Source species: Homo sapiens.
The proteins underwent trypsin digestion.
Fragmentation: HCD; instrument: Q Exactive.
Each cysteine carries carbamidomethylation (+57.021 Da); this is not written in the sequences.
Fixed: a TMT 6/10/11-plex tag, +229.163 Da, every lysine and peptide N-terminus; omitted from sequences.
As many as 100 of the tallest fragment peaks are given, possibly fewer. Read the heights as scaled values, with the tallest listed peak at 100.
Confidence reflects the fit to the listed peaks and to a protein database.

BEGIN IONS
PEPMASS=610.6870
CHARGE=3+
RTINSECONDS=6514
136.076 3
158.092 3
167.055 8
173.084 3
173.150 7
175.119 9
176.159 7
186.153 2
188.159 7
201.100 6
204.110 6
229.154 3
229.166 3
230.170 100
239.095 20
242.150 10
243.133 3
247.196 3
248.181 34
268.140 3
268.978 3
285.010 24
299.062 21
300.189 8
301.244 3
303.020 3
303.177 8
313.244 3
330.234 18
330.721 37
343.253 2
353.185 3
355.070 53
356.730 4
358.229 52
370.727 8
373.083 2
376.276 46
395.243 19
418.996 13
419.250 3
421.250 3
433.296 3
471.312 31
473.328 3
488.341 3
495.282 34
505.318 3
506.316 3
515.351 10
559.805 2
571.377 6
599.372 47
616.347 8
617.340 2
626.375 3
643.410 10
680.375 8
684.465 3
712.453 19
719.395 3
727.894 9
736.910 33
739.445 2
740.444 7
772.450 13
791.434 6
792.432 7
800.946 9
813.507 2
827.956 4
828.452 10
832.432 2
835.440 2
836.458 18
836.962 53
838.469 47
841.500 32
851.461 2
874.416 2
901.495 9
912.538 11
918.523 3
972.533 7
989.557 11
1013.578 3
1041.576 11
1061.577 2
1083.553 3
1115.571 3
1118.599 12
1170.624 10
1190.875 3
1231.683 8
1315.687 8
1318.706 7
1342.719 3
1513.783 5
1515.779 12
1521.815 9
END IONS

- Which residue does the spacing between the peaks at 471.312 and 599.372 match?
  Gap 128.060: glutamine (Q), residue mass 128.059.

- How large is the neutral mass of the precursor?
  1829.039 Da; that is (m/z − 1.00728) times 3.

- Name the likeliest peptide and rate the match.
  QLQLEAEEQRK
Confidence: 99%

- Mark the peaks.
  230.170 tag ion | 242.150 internal LQ | 243.133 internal LE | 330.234 a1 | 330.721 y3(2+) | 358.229 b1 | 376.276 y1 | 395.243 y4(2+) | 471.312 b2 | 495.282 y6(2+) | 515.351 y2-17 | 559.805 y7(2+) | 571.377 a3 | 599.372 b3 | 616.347 y8(2+) | 643.410 y3-17 | 680.375 y9(2+) | 684.465 a4 | 712.453 b4 | 727.894 b10(2+) | 736.910 y10(2+) | 772.450 y4-17 | 813.507 a5 | 841.500 b5 | 901.495 y5-17 | 912.538 b6 | 918.523 y5 | 972.533 y6-17 | 989.557 y6 | 1013.578 a7 | 1041.576 b7 | 1118.599 y7 | 1170.624 b8 | 1231.683 y8 | 1342.719 y9-17

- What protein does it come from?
  Leucine-rich repeat-containing protein 47 (LRRC47, Q8N1G4), residues 415 to 425.

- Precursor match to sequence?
  Calculated m/z: 610.6877; error: -1.1 ppm.

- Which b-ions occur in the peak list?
  b1, b2, b3, b4, b5, b6, b7, b8 and b10.

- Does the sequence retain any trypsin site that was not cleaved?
  n = 1; after R10.